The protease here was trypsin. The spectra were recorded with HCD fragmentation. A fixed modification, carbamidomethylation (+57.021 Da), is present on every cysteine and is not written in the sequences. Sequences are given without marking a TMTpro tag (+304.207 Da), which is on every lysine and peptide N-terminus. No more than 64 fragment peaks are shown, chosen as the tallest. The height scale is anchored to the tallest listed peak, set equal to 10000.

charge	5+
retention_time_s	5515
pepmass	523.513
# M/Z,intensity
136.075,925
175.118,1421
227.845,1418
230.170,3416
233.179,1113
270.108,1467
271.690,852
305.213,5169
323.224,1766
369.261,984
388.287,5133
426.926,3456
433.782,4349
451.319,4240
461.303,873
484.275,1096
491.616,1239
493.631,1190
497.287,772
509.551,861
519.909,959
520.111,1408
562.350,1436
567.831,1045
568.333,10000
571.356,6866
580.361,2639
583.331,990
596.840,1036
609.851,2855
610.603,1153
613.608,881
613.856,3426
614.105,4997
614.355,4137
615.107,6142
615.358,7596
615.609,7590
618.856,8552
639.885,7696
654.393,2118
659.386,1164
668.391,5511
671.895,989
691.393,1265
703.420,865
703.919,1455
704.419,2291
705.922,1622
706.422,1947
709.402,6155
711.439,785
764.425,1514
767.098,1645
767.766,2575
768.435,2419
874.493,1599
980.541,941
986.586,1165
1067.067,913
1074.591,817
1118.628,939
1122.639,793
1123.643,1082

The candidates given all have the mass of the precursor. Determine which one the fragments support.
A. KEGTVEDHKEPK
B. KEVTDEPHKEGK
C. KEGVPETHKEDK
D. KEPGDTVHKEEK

Candidate D: KEPGDTVHKEEK. Matched ions (b and y): 6 for A, 5 for B, 5 for C and 15 for D.

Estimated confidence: 99%
Assignments: 270.108 internal PGD; 305.213 cleaved tag; 369.261 b1++; 426.926 y5+++; 433.782 b2++; 451.319 y1; 491.616 b8+++; 493.631 y7+++; 519.909 parent-H2O^5; 520.111 parent-NH3^5; 562.350 y2-H2O; 568.333 b5++; 571.356 y4++; 580.361 y2; 583.331 y10+++; 609.851 b6-H2O++; 618.856 b6++; 639.885 y5++; 659.386 b7-H2O++; 668.391 b7++; 691.393 y3-H2O; 709.402 y3; 874.493 y10++; 1118.628 b5-NH3